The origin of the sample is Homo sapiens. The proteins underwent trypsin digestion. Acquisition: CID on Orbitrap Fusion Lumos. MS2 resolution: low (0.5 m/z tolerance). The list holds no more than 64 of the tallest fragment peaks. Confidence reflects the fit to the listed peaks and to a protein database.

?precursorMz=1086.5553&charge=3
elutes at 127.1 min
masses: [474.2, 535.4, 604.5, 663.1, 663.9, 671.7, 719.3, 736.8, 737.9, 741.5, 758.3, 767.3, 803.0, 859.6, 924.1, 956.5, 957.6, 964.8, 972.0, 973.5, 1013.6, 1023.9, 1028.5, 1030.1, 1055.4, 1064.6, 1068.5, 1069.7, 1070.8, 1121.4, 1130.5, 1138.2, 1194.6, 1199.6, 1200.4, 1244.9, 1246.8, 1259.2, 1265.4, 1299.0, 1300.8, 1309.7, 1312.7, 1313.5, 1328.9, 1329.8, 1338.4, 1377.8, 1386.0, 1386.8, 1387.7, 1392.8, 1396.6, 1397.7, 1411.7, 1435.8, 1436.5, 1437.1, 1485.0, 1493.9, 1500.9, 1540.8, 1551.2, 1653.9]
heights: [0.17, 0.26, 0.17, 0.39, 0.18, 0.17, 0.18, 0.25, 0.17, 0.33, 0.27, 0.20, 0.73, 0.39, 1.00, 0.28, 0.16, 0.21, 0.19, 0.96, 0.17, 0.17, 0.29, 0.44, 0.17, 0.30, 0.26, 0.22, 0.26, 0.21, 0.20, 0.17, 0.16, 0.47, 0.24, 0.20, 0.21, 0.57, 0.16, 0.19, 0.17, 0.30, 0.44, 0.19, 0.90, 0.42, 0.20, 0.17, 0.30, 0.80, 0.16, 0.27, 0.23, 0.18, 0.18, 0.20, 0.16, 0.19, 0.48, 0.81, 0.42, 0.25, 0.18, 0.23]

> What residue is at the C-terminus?
R, arginine.

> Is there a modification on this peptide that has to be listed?
Yes, the peptide is modified: a TMT 6/10/11-plex tag on the N-terminus.

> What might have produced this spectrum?
* (tmt)-EDANVFASAMMHALEVLNSQETGPTLPR	99%

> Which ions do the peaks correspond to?
741.5 = y(7); 1199.6 = y(11); 1312.7 = y(12); 1411.7 = y(13); 1540.8 = y(14); 1653.9 = y(15); 1392.8 = y(26)++; 474.2 = b(2); 758.3 = b(5); 1396.6 = b(11); 767.3 = b(12)++; 803.0 = b(13)++; 859.6 = b(14)++; 924.1 = b(15)++; 973.5 = b(16)++; 1030.1 = b(17)++; 1130.5 = b(19)++; 1194.6 = b(20)++; 1259.2 = b(21)++; 1309.7 = b(22)++; 1338.4 = b(23)++; 1386.8 = b(24)++; 1437.1 = b(25)++; 1493.9 = b(26)++; 1068.5 = y(10)-NH3; 1377.8 = b(24)-H2O++; 1485.0 = b(26)-H2O++; 1069.7 = y(10)-NH3 M+1; 1313.5 = y(12) M+1; 1397.7 = b(11) M+1

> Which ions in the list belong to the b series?
b2, b5, b11, b12, b13, b14, b15, b16, b17, b19, b20, b21, b22, b23, b24, b25 and b26.